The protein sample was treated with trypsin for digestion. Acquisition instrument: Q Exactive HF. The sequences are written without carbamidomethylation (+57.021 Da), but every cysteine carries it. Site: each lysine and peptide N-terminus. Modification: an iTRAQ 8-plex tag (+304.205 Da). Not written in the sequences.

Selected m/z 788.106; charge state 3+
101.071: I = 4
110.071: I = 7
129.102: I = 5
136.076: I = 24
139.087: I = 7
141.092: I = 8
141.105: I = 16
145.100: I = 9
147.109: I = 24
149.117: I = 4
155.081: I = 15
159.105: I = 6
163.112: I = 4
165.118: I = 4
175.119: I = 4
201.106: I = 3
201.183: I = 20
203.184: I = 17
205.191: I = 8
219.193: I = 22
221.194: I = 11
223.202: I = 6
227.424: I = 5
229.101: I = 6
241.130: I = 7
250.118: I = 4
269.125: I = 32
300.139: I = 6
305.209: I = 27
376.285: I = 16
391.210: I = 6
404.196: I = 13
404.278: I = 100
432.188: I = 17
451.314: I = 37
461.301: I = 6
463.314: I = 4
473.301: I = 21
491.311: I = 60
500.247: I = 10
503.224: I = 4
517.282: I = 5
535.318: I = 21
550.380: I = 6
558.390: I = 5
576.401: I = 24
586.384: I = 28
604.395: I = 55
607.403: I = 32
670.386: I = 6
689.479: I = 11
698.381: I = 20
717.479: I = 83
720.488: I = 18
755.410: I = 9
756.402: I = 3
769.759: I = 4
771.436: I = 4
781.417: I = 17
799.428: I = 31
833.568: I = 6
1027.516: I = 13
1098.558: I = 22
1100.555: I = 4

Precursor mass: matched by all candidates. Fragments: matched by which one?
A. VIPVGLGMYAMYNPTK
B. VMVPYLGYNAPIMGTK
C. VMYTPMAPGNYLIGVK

VMYTPMAPGNYLIGVK, choice C.

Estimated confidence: 99%
What each peak is:
  136.076 imm(Y)
  269.125 int(PGN)
  305.209 cleaved tag
  376.285 a1
  404.278 b1
  432.188 int(PGNY)
  451.314 y1
  535.318 b2
  550.380 y2
  607.403 y3
  670.386 a3
  698.381 b3
  720.488 y4
  771.436 a4
  781.417 b4-18
  799.428 b4
  833.568 y5
  1027.516 b6
  1098.558 b7